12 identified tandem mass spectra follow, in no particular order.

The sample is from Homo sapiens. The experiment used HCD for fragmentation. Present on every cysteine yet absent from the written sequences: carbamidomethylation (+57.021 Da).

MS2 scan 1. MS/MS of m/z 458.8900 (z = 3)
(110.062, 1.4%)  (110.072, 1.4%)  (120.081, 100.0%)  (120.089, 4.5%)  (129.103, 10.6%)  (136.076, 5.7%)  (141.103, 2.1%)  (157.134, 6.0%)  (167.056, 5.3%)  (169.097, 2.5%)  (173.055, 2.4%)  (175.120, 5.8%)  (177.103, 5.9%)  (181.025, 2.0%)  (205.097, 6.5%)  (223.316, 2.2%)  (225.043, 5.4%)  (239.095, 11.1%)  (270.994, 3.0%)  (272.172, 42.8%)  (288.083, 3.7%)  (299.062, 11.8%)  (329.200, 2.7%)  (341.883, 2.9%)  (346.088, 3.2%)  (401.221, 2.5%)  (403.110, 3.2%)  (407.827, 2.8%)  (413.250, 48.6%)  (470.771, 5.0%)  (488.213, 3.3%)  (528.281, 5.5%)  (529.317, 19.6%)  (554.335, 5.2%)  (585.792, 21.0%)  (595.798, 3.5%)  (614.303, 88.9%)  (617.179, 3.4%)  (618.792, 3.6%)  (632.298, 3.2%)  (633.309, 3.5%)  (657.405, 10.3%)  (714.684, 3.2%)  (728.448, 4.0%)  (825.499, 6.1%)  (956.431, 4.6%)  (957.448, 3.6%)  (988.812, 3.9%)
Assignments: 175.120 = y1+; 272.172 = y2+; 401.221 = y3+; 529.317 = y4+; 657.405 = y5+; 329.200 = y5++; 728.448 = y6+; 825.499 = y7+; 413.250 = y7++; 470.771 = y8++; 528.281 = y9++; 585.792 = y10++; 614.303 = y11++; 205.097 = b2+; 956.431 = b9-H2O+; 957.448 = b9-NH3+; 177.103 = a2+; 141.103 = internal PA-CO; 169.097 = internal PA; 173.055 = internal GD; 288.083 = internal GDD; 346.088 = internal DDD; 403.110 = internal GDDD; 554.335 = internal PAKKE; 120.081 = imm(F)
Top hit: FGDDDPAKKEPR [probable, 90%]
Chemical formula: C59H91N17O21
Monoisotopic mass: 1373.6575 Da
Error: -6.8 ppm
Matched intensity: 80%
Protein: Secernin-1 (SCRN1, Q12765)

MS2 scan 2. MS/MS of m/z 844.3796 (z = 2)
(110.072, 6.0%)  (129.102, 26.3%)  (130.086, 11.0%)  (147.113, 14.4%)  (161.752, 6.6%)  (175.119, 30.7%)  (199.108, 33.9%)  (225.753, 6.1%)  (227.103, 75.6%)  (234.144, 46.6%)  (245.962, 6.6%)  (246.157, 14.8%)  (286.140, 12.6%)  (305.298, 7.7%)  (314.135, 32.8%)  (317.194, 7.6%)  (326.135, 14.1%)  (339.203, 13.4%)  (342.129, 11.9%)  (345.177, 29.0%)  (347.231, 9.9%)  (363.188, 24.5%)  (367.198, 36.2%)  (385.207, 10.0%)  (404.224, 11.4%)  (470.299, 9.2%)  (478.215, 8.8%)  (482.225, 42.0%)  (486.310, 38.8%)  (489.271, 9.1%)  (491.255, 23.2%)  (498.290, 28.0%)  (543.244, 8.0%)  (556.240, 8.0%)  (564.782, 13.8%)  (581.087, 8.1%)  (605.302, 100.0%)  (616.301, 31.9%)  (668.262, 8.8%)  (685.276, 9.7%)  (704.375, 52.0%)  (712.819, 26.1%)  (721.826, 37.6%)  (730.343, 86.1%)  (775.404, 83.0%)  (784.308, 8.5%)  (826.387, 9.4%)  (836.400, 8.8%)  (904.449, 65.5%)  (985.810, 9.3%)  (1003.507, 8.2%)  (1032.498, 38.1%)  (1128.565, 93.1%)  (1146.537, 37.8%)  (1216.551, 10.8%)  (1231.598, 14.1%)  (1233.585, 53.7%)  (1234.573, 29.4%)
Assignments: 175.119 = y1+; 246.157 = y2+; 317.194 = y3+; 404.224 = y4+; 491.255 = y5+; 605.302 = y6+; 704.375 = y7+; 775.404 = y8+; 904.449 = y9+; 1032.498 = y10+; 1146.537 = y11+; 1233.585 = y12+; 730.343 = y14++; 326.135 = b3+; 784.308 = b7+; 564.782 = y11-H2O++; 1216.551 = y12-NH3+; 721.826 = y14-NH3++; 199.108 = internal PE-CO; 227.103 = internal PE; 314.135 = internal PES; 342.129 = internal DPE; 556.240 = internal PESNQ; 685.276 = internal PESNQE
Top hit: [Acetyl]-ADPESNQEAVNSSAAR [confident, 99%]
Chemical formula: C66H106N22O30
Monoisotopic mass: 1686.7445 Da
Error: +0.1 ppm
Matched intensity: 57%
Protein: E3 ubiquitin-protein ligase TRIP12 (TRIP12, Q14669)

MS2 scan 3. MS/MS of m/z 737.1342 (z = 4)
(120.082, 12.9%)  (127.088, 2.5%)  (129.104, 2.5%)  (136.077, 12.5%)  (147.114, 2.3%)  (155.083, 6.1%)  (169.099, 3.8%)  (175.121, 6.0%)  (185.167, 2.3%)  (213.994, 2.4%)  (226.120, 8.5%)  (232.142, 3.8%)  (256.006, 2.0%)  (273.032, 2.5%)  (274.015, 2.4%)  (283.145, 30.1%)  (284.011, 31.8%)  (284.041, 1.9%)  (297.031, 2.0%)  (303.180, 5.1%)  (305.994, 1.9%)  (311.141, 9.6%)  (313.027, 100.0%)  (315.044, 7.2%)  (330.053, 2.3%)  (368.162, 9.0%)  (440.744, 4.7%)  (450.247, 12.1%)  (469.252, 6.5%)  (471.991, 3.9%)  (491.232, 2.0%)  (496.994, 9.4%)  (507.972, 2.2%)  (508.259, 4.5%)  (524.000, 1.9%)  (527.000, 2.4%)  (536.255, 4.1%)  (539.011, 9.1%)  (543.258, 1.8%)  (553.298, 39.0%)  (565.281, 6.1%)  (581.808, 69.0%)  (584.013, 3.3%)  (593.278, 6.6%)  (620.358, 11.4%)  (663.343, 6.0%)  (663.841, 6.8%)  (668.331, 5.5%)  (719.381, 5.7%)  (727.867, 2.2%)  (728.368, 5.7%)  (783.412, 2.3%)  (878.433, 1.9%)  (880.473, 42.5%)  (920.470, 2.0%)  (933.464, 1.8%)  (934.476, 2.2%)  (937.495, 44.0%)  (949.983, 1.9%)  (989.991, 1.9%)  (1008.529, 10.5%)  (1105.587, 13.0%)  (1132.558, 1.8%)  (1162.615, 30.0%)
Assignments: 175.121 = y1+; 232.142 = y2+; 303.180 = y3+; 450.247 = y4+; 620.358 = y6+; 783.412 = y7+; 880.473 = y8+; 440.744 = y8++; 937.495 = y9+; 469.252 = y9++; 1008.529 = y10+; 1105.587 = y11+; 553.298 = y11++; 1162.615 = y12+; 581.808 = y12++; 663.343 = y13++; 920.470 = y9-NH3+; 728.368 = y14-NH3++; 127.088 = internal GP-CO; 155.083 = internal GP; 169.099 = internal PA; 226.120 = internal GPA; 283.145 = internal FY-CO; 311.141 = internal FY; 368.162 = internal FYG; 543.258 = internal PAGPYG; 120.082 = imm(F); 136.077 = imm(Y); 663.841 = y13++ M+1
Top hit: [Acetyl]-AVNGKVFDVTKGSKFYGPAGPYGIFAGR [probable, 90%]
Chemical formula: C138H205N35O37
Monoisotopic mass: 2944.5236 Da
Error: -5.4 ppm
Matched intensity: 63%
Protein: Membrane-associated progesterone receptor component 2 (PGRMC2, O15173)

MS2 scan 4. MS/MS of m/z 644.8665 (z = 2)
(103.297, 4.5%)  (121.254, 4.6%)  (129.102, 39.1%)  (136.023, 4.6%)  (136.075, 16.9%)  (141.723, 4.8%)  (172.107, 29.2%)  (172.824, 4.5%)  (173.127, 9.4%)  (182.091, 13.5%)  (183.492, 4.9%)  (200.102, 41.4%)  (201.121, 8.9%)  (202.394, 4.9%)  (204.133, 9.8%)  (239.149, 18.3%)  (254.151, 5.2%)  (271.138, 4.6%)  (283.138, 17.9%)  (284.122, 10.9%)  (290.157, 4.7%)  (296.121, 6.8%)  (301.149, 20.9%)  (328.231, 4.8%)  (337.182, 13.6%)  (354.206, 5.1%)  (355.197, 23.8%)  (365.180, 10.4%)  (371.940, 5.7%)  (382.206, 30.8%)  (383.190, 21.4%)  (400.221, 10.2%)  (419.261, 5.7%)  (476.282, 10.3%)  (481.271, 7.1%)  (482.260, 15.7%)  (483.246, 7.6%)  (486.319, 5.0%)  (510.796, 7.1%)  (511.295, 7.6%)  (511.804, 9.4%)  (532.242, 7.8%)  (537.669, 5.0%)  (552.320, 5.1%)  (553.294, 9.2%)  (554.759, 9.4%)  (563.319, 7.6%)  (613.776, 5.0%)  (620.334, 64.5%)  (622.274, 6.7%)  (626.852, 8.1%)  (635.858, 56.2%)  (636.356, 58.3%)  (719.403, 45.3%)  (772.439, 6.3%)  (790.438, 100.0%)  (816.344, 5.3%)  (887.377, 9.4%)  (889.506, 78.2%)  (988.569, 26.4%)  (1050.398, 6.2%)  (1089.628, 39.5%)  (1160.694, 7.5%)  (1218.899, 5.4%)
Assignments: 204.133 = y2+; 419.261 = y4+; 476.282 = y5+; 563.319 = y6+; 620.334 = y7+; 719.403 = y8+; 790.438 = y9+; 889.506 = y10+; 988.569 = y11+; 1089.628 = y12+; 200.102 = b2+; 301.149 = b3+; 400.221 = b4+; 129.102 = y1-H2O+; 772.439 = y9-H2O+; 182.091 = b2-H2O+; 283.138 = b3-H2O+; 284.122 = b3-NH3+; 382.206 = b4-H2O+; 383.190 = b4-NH3+; 481.271 = b5-H2O+; 482.260 = b5-NH3+; 552.320 = b6-H2O+; 553.294 = b6-NH3+; 172.107 = a2+; 635.858 = parent-H2O++; 636.356 = parent-NH3++; 173.127 = internal TV-CO; 201.121 = internal TV
Top hit: QATVVAVGSGSKGK [confident, 99%]
Chemical formula: C54H97N17O19
Monoisotopic mass: 1287.7147 Da
Error: +2.9 ppm
Matched intensity: 75%
Protein: 10 kDa heat shock protein, mitochondrial (HSPE1, P61604)

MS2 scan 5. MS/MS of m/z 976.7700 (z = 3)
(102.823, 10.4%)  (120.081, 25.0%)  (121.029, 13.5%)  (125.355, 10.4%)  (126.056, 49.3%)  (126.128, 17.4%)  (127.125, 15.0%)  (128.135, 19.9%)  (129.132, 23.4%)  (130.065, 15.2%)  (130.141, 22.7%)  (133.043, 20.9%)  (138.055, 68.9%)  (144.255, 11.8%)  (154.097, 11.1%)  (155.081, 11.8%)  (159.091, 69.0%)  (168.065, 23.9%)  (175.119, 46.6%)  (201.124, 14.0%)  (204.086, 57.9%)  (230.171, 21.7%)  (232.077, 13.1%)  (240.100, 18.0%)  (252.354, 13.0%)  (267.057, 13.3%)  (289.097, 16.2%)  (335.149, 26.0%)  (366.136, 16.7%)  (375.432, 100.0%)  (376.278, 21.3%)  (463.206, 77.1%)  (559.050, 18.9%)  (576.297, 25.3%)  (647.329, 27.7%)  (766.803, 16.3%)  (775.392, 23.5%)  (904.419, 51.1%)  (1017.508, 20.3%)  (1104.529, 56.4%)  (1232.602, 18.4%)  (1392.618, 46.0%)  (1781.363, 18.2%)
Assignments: 175.119 = y1+; 335.149 = y2+; 463.206 = y3+; 576.297 = y4+; 647.329 = y5+; 775.392 = y6+; 904.419 = y7+; 1017.508 = y8+; 1104.529 = y9+; 1232.602 = y10+; 1392.618 = y11+; 155.081 = internal GP; 201.124 = internal SL; 289.097 = internal CQ; 120.081 = imm(F); 133.043 = imm(C(cam)); 159.091 = imm(W)
Top hit: TTSSLACAQGPEFWCQSLEQALQCR [probable, 90%]
Chemical formula: C122H190N36O42S3
Monoisotopic mass: 2927.3000 Da
Error: -4.1 ppm
Matched intensity: 47%
Protein: Pulmonary surfactant-associated protein B (SFTPB, P07988)

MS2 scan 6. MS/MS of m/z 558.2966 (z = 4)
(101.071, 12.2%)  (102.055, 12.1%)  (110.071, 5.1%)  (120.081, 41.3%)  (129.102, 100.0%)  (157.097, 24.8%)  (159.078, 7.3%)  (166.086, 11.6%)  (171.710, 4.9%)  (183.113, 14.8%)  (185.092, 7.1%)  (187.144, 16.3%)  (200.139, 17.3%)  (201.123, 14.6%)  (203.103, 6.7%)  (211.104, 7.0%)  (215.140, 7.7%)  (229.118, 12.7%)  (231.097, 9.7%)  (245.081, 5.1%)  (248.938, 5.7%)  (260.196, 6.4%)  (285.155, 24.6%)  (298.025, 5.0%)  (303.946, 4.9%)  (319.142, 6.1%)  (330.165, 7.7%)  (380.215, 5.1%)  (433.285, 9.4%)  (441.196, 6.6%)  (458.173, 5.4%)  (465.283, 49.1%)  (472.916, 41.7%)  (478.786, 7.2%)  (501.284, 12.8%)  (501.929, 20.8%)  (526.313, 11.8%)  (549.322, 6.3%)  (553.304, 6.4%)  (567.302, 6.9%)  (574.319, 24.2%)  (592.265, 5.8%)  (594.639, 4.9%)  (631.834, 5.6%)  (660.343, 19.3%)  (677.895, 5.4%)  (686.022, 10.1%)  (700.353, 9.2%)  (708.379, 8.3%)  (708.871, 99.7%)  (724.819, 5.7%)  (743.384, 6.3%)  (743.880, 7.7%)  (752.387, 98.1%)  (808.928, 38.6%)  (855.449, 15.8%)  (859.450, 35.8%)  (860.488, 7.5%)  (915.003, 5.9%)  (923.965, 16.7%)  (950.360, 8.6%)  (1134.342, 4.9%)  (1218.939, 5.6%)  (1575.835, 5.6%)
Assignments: 574.319 = y10++; 631.834 = y11++; 660.343 = y12++; 708.871 = y13++; 472.916 = y13+++; 752.387 = y14++; 501.929 = y14+++; 808.928 = y15++; 859.450 = y16++; 923.965 = y17++; 157.097 = b2+; 285.155 = b3+; 102.055 = y1-H2O+; 231.097 = y2-NH3+; 700.353 = y13-NH3++; 743.384 = y14-H2O++; 743.880 = y14-NH3++; 129.102 = a2+; 183.113 = internal IS-H2O; 185.092 = internal SP; 187.144 = internal TI-CO; 201.123 = internal IS; 215.140 = internal TI; 229.118 = internal VE; 330.165 = internal VET; 101.071 = imm(Q); 120.081 = imm(F)
Top hit: GVQVETISPGDGRTFPKRGQT [confident, 99%]
Chemical formula: C95H156N30O32
Monoisotopic mass: 2229.1502 Da
Error: +3.2 ppm
Matched intensity: 70%
Protein: Peptidyl-prolyl cis-trans isomerase FKBP1A (FKBP1A, P62942)

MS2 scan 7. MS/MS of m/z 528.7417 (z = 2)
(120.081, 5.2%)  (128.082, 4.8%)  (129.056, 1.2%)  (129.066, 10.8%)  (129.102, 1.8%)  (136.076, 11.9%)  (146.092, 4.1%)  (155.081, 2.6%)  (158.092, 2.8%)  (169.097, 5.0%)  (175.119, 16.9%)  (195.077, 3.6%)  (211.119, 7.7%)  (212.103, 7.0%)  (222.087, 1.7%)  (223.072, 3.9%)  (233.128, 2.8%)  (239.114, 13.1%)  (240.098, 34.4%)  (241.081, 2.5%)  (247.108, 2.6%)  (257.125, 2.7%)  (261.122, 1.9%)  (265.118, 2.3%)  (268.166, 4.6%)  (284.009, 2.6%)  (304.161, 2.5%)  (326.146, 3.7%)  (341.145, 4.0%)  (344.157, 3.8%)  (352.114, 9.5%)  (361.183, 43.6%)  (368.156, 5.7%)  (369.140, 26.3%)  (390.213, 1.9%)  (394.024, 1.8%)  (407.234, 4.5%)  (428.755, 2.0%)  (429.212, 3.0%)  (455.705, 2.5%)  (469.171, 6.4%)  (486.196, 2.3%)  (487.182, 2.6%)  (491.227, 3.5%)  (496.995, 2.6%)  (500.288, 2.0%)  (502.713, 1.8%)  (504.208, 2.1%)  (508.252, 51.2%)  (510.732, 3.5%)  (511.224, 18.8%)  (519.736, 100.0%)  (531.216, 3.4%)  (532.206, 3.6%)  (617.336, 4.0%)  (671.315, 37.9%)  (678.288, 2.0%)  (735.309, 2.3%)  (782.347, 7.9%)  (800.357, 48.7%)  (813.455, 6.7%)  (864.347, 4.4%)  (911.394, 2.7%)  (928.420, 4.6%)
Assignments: 175.119 = y1+; 304.161 = y2+; 361.183 = y3+; 508.252 = y4+; 671.315 = y5+; 800.357 = y6+; 928.420 = y7+; 257.125 = b2+; 158.092 = y1-NH3+; 344.157 = y3-NH3+; 491.227 = y4-NH3+; 782.347 = y6-H2O+; 911.394 = y7-NH3+; 455.705 = y7-H2O++; 239.114 = b2-H2O+; 240.098 = b2-NH3+; 368.156 = b3-H2O+; 369.140 = b3-NH3+; 531.216 = b4-H2O+; 532.206 = b4-NH3+; 678.288 = b5-H2O+; 735.309 = b6-H2O+; 864.347 = b7-H2O+; 519.736 = parent-H2O++; 120.081 = imm(F); 136.076 = imm(Y)
Top hit: QQEYFGER [confident, 99%]
Chemical formula: C46H65N13O16
Monoisotopic mass: 1055.4672 Da
Error: +1.5 ppm
Matched intensity: 74%
Protein: Amphiregulin (AREG, P15514)

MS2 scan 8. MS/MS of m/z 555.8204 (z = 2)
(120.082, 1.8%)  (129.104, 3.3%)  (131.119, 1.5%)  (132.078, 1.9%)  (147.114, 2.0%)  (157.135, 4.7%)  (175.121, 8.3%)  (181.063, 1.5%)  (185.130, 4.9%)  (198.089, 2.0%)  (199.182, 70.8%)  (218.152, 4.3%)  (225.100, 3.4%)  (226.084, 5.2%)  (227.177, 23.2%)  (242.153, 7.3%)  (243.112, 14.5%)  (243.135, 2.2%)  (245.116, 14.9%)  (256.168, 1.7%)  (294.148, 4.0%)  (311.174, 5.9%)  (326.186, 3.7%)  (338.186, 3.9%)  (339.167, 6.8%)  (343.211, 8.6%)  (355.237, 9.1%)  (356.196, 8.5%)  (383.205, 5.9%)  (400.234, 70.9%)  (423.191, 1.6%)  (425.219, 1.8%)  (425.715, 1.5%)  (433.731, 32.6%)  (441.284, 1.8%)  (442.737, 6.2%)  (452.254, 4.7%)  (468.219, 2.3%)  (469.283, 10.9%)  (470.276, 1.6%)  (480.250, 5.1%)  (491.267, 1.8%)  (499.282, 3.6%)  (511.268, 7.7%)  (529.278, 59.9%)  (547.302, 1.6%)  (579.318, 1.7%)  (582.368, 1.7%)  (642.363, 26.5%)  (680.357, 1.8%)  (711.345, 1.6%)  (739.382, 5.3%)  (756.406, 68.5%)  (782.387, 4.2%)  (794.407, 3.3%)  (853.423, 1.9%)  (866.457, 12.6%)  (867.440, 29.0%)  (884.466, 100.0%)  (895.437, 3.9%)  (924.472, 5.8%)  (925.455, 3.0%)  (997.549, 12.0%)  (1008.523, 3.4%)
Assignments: 175.121 = y1+; 343.211 = y3+; 400.234 = y4+; 529.278 = y5+; 642.363 = y6+; 756.406 = y7+; 884.466 = y8+; 442.737 = y8++; 997.549 = y9+; 499.282 = y9++; 227.177 = b2+; 355.237 = b3+; 469.283 = b4+; 582.368 = b5+; 326.186 = y3-NH3+; 383.205 = y4-NH3+; 511.268 = y5-H2O+; 739.382 = y7-NH3+; 866.457 = y8-H2O+; 867.440 = y8-NH3+; 433.731 = y8-H2O++; 452.254 = b4-NH3+; 199.182 = a2+; 441.284 = a4+; 242.153 = internal IQ; 243.112 = internal QN; 243.135 = internal LE; 356.196 = internal IQN
Top hit: IIQNLEGPAR [confident, 99%]
Chemical formula: C48H83N15O15
Monoisotopic mass: 1109.6193 Da
Error: +6.2 ppm
Matched intensity: 84%
Protein: Solute carrier family 2, facilitated glucose transporter member 4 (SLC2A4, P14672)

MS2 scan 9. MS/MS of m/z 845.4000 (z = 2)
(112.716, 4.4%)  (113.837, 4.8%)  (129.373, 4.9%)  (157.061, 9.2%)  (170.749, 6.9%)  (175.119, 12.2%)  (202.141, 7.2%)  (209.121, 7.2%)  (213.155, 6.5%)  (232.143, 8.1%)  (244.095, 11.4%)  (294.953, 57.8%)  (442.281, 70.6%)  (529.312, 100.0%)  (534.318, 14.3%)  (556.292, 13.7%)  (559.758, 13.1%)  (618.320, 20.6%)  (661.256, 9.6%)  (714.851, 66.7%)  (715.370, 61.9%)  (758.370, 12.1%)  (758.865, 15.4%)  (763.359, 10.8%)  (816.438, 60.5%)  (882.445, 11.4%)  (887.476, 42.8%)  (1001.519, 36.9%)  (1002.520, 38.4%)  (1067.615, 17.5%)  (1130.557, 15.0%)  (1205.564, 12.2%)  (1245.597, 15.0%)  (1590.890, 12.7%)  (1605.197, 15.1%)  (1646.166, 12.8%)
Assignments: 175.119 = y1+; 232.143 = y2+; 442.281 = y4+; 529.312 = y5+; 816.438 = y7+; 887.476 = y8+; 1001.519 = y9+; 1130.557 = y10+; 714.851 = y13++; 758.370 = y14++; 157.061 = b2-H2O+; 244.095 = b3-H2O+; 758.865 = y14++ M+1; 1002.520 = y9+ M+1
Top hit: SSSPSNENATWSPLGR [confident, 99%]
Chemical formula: C70H108N22O27
Monoisotopic mass: 1688.7754 Da
Error: +5.9 ppm
Matched intensity: 59%

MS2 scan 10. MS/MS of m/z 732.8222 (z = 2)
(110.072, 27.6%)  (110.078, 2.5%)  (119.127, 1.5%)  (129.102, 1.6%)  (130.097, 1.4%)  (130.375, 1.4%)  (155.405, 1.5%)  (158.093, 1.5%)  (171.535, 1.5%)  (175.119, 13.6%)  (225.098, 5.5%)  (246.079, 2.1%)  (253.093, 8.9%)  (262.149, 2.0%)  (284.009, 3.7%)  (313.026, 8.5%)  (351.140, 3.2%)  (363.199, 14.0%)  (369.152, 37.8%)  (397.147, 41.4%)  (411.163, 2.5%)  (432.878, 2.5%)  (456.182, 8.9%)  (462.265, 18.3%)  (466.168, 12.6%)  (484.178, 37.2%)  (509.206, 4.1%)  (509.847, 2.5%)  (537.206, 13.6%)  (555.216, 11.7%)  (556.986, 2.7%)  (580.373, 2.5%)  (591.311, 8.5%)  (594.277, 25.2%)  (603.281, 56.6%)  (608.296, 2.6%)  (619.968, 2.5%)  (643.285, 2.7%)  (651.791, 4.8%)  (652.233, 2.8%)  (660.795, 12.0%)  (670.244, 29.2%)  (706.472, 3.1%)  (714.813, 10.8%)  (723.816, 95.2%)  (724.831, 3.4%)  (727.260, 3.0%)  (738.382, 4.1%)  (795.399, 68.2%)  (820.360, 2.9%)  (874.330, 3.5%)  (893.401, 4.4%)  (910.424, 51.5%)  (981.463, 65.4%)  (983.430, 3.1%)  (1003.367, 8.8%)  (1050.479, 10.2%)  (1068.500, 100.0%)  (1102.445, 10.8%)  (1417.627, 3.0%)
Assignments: 175.119 = y1+; 262.149 = y2+; 363.199 = y3+; 462.265 = y4+; 591.311 = y5+; 738.382 = y6+; 795.399 = y7+; 910.424 = y8+; 981.463 = y9+; 1068.500 = y10+; 603.281 = y11++; 660.795 = y12++; 397.147 = b4+; 484.178 = b5+; 555.216 = b6+; 670.244 = b7+; 727.260 = b8+; 874.330 = b9+; 1003.367 = b10+; 1102.445 = b11+; 158.093 = y1-NH3+; 893.401 = y8-NH3+; 1050.479 = y10-H2O+; 594.277 = y11-H2O++; 651.791 = y12-H2O++; 466.168 = b5-H2O+; 537.206 = b6-H2O+; 652.233 = b7-H2O+; 369.152 = a4+; 456.182 = a5+; 723.816 = parent-H2O++; 225.098 = internal HS; 253.093 = internal DH; 411.163 = internal DHSA; 110.072 = imm(H)
Top hit: SGDHSADGFEVTSR [confident, 99%]
Chemical formula: C59H89N19O25
Monoisotopic mass: 1463.6277 Da
Error: +1.5 ppm
Matched intensity: 91%
Protein: Amphiregulin (AREG, P15514)

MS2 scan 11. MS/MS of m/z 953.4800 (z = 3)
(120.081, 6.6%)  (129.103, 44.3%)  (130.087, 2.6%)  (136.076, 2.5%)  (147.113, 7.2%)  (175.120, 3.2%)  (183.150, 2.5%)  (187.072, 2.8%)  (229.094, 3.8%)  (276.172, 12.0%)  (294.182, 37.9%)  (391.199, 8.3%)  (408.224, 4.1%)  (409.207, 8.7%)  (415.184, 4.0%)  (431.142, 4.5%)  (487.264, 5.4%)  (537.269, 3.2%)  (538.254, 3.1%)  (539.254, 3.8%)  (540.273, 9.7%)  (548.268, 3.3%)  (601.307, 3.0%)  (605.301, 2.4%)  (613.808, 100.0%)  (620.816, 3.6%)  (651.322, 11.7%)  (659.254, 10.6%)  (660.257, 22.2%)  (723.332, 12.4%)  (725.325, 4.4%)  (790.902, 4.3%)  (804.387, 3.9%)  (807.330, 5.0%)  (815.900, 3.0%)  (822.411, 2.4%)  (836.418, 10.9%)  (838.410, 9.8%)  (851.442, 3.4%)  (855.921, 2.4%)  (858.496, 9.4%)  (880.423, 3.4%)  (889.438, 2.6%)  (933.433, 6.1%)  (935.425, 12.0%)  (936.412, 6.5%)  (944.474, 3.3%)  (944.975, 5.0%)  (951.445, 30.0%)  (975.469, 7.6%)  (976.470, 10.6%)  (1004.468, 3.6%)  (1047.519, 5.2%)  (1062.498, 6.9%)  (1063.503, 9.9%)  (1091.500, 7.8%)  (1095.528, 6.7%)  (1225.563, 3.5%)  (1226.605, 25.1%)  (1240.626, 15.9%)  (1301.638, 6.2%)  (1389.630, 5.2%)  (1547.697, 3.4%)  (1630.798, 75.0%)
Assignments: 147.113 = y1+; 294.182 = y2+; 408.224 = y3+; 537.269 = y4+; 723.332 = y6+; 836.418 = y7+; 951.445 = y8+; 540.273 = y9++; 1226.605 = y10+; 613.808 = y10++; 129.103 = y1-H2O+; 130.087 = y1-NH3+; 276.172 = y2-H2O+; 391.199 = y3-NH3+; 933.433 = y8-H2O+; 605.301 = y10-NH3++; 944.474 = y16-H2O++; 187.072 = internal DA; 415.184 = internal DLGE; 120.081 = imm(F); 944.975 = y16-H2O++ M+1
Top hit: [Acetyl]-FRRDAHKSEVAHRFKDLGEENFK [probable, 85%]; or other [unlikely, 15%]
Chemical formula: C126H192N40O37
Monoisotopic mass: 2857.4372 Da
Error: -6.7 ppm
Matched intensity: 50%
Protein: Albumin (ALB, P02768)

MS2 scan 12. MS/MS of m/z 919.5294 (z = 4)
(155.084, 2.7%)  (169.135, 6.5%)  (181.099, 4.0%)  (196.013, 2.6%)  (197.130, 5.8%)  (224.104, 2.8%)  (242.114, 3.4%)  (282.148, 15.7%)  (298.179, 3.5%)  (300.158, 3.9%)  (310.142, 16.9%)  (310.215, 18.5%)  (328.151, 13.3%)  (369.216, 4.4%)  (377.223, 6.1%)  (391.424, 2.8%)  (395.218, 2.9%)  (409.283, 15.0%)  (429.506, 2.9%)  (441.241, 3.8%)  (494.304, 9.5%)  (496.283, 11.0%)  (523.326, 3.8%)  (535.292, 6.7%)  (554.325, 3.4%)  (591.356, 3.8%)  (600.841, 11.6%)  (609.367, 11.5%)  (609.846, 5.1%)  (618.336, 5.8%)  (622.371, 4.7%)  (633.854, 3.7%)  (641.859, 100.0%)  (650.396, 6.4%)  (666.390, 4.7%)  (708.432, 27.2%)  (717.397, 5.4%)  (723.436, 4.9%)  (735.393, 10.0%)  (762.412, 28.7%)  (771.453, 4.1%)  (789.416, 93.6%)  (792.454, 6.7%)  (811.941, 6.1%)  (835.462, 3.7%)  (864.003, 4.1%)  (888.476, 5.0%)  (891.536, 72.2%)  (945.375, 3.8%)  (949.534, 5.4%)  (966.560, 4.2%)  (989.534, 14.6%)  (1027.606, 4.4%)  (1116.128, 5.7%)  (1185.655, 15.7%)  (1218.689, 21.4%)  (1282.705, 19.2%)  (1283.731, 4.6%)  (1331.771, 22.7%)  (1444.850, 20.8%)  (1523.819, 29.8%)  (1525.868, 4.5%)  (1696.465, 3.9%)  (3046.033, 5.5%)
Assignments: 789.416 = y8+; 888.476 = y9+; 989.534 = y10+; 1185.655 = y12+; 1282.705 = y13+; 641.859 = y13++; 1523.819 = y16+; 762.412 = y16++; 811.941 = y17++; 966.560 = y20++; 1116.128 = y23++; 369.216 = b4+; 891.536 = b10+; 1218.689 = b13+; 1331.771 = b14+; 1444.850 = b15+; 155.084 = internal PG; 169.135 = internal PV-CO; 197.130 = internal PV; 224.104 = internal PGS-H2O; 242.114 = internal PGS; 282.148 = internal SPP; 298.179 = internal PVT; 300.158 = internal PTT; 310.142 = internal PTE-H2O; 310.215 = internal LVP; 328.151 = internal PTE; 409.283 = internal PVIV; 441.241 = internal PTEI; 494.304 = internal PPVTV; 496.283 = internal PTTPV; 523.326 = internal PGVGLV; 535.292 = internal PGSPPV; 554.325 = internal PTEIL; 591.356 = internal PPVTVP; 609.367 = internal PTTPVI
Top hit: APVTPGVGLVPTEILPTTPVIVPGSPPVTVPGSTATQK [probable, 90%]
Chemical formula: C168H280N40O51
Monoisotopic mass: 3674.0546 Da
Error: +9.2 ppm
Matched intensity: 79%
Protein: Muscleblind-like protein 2 (MBNL2, Q5VZF2)